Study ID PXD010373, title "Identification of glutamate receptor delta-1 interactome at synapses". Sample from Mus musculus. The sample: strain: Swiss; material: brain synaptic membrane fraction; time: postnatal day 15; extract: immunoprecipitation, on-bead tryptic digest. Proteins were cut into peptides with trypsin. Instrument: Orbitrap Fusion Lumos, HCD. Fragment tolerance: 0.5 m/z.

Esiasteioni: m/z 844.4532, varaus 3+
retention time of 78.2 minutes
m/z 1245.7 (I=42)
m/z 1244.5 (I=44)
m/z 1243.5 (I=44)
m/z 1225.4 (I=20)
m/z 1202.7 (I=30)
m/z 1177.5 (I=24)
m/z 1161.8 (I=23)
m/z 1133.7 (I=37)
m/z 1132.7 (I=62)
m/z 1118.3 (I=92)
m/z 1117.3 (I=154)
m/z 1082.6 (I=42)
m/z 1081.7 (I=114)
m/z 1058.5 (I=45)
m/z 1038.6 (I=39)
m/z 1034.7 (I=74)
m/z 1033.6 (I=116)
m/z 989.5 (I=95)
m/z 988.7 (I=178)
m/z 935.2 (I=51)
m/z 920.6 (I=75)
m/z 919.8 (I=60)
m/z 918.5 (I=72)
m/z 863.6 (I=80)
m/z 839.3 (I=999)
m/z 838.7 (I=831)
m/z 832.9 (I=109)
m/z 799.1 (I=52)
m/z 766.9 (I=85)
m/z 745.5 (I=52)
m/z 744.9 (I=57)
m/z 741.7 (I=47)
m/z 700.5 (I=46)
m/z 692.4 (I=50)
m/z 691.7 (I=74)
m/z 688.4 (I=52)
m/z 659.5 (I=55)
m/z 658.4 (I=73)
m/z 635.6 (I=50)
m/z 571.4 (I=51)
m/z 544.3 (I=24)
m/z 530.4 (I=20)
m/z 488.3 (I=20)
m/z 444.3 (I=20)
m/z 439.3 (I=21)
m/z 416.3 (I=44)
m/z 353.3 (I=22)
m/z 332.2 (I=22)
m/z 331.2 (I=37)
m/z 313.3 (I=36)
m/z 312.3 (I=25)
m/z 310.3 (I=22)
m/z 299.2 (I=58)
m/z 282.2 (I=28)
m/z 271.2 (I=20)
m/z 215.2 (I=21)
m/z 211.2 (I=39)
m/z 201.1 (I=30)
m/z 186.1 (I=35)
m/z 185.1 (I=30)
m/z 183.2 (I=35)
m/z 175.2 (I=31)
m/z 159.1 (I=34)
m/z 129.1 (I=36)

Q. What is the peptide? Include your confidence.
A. QGIASVHLAAQEGHVDMVSLLLSR (confidence 0.99)

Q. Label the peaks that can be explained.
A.
m/z 175.2: y1
m/z 186.1: b2
m/z 271.2: a3
m/z 282.2: b3-NH3
m/z 299.2: b3
m/z 353.3: b4-NH3
m/z 488.3: y4
m/z 688.4: y6
m/z 700.5: b14^2
m/z 838.7: p-H2O^3
m/z 863.6: y16^2
m/z 918.5: y8
m/z 988.7: y18^2
m/z 1033.6: y9
m/z 1034.7: y9 isotope
m/z 1081.7: y20^2
m/z 1117.3: y21^2
m/z 1132.7: y10
m/z 1133.7: y10 isotope

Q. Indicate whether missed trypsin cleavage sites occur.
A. No, none.

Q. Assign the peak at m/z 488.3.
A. You are looking at y4 at m/z 488.3, which corresponds to the last 4 residues (LLSR), charge 1+.

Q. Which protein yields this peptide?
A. Ankyrin-3 (Ank3, G5E8K5), residues 646 to 669.

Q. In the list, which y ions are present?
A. y1, y4, y6, y8, y9, y10, y16, y18, y20 and y21.